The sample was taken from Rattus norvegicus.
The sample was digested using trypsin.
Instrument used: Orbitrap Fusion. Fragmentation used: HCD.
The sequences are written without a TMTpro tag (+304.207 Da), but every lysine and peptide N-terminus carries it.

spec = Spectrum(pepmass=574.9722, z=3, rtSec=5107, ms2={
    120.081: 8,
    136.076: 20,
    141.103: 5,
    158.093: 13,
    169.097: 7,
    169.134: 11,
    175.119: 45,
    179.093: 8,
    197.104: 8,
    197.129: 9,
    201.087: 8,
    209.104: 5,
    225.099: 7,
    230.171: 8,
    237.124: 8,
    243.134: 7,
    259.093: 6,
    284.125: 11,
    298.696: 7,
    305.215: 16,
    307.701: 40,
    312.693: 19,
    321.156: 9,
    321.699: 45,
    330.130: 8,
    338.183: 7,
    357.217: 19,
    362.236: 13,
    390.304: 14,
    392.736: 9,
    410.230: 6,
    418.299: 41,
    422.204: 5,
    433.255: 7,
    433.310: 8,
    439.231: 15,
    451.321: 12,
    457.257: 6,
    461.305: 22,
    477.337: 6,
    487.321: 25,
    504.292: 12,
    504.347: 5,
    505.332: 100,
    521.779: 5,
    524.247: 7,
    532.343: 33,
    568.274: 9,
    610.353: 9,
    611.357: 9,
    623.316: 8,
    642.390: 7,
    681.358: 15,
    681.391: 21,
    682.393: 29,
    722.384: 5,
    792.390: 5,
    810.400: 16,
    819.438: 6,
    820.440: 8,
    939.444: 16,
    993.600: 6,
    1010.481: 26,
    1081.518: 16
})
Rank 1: ISHAAEELETYR (99%)
Modified residues: only the fixed ones | Intensity explained: 62% | From protein: Melanoma inhibitory activity protein 2 (Mia2, A0A8I5ZSK4) | Position in protein: 1025-1036 | Residues the ladder does not order: none
Annotation: 136.076 [Y immonium], 158.093 [y1-NH3], 175.119 [y1], 197.104 [int. SH-CO], 201.087 [int. AE], 209.104 [int. HA], 225.099 [int. SH], 243.134 [int. EL], 259.093 [int. EE], 305.215 [intact tag], 312.693 [b3-H2O++], 321.156 [y2-NH3], 321.699 [b3++], 330.130 [int. AEE], 338.183 [y2], 357.217 [b4++], 390.304 [a1], 392.736 [b5++], 418.299 [b1], 422.204 [y3-NH3], 439.231 [y3], 457.257 [b6++], 477.337 [a2], 487.321 [b2-H2O], 505.332 [b2], 521.779 [b7++], 568.274 [y4], 642.390 [b3], 681.358 [y5], 792.390 [y6-H2O], 810.400 [y6], 939.444 [y7], 1010.481 [y8], 1081.518 [y9]